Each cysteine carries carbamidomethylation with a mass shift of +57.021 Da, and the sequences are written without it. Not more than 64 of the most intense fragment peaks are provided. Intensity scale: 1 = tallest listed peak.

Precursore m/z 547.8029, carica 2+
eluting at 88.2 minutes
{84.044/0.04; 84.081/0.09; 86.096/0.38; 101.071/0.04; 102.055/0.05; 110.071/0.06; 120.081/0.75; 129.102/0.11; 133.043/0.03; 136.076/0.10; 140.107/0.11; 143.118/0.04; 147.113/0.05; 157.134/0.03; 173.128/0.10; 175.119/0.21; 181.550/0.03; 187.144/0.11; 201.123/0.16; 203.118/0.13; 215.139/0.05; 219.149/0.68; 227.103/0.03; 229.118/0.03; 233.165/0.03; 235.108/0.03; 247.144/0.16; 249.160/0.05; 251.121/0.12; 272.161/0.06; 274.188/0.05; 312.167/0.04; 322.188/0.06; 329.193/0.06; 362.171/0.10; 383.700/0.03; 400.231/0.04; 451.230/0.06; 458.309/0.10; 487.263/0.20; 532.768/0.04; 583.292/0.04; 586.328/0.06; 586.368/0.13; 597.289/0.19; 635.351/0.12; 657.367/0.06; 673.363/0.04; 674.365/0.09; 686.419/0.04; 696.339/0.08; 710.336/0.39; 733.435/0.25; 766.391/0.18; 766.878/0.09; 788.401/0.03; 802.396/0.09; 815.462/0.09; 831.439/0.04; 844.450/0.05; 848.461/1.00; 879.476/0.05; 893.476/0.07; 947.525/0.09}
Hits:
- FVDFQK(prop)VR [good, 90%]
Mods: propionylation on K6; Monoisotopic mass: 1093.5920 Da; Precursor mass error: -0.7 ppm; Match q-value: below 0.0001; Species: Homo sapiens; Measured neutral mass: 1093.591 Da; Residues whose order the peaks leave open: none
Ions assigned:
{84.044/0.04 "immonium Q-NH3"; 84.081/0.09 "unassigned"; 86.096/0.38 "unassigned"; 101.071/0.04 "immonium Q"; 102.055/0.05 "unassigned"; 110.071/0.06 "unassigned"; 120.081/0.75 "immonium F"; 129.102/0.11 "unassigned"; 133.043/0.03 "unassigned"; 136.076/0.10 "unassigned"; 140.107/0.11 "unassigned"; 143.118/0.04 "unassigned"; 147.113/0.05 "unassigned"; 157.134/0.03 "unassigned"; 173.128/0.10 "unassigned"; 175.119/0.21 "y(1)"; 181.550/0.03 "unassigned"; 187.144/0.11 "unassigned"; 201.123/0.16 "unassigned"; 203.118/0.13 "unassigned"; 215.139/0.05 "unassigned"; 219.149/0.68 "a(2)"; 227.103/0.03 "unassigned"; 229.118/0.03 "unassigned"; 233.165/0.03 "unassigned"; 235.108/0.03 "unassigned"; 247.144/0.16 "b(2)"; 249.160/0.05 "unassigned"; 251.121/0.12 "unassigned"; 272.161/0.06 "unassigned"; 274.188/0.05 "y(2)"; 312.167/0.04 "unassigned"; 322.188/0.06 "unassigned"; 329.193/0.06 "unassigned"; 362.171/0.10 "b(3)"; 383.700/0.03 "unassigned"; 400.231/0.04 "unassigned"; 451.230/0.06 "unassigned"; 458.309/0.10 "y(3)"; 487.263/0.20 "unassigned"; 532.768/0.04 "unassigned"; 583.292/0.04 "unassigned"; 586.328/0.06 "unassigned"; 586.368/0.13 "y(4)"; 597.289/0.19 "unassigned"; 635.351/0.12 "unassigned"; 657.367/0.06 "unassigned"; 673.363/0.04 "unassigned"; 674.365/0.09 "unassigned"; 686.419/0.04 "unassigned"; 696.339/0.08 "unassigned"; 710.336/0.39 "unassigned"; 733.435/0.25 "y(5)"; 766.391/0.18 "unassigned"; 766.878/0.09 "unassigned"; 788.401/0.03 "unassigned"; 802.396/0.09 "unassigned"; 815.462/0.09 "unassigned"; 831.439/0.04 "y(6)-NH3"; 844.450/0.05 "unassigned"; 848.461/1.00 "y(6)"; 879.476/0.05 "unassigned"; 893.476/0.07 "unassigned"; 947.525/0.09 "y(7)"}

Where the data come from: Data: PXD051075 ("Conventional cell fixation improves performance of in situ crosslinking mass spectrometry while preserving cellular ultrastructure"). Organisms in this study: Escherichia coli and Homo sapiens. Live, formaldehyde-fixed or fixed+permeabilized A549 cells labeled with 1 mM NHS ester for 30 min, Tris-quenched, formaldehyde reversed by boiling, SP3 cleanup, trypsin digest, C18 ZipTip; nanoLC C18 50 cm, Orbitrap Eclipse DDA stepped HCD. Peptides were generated by digestion with trypsin. Data were collected with HCD fragmentation on Orbitrap Eclipse.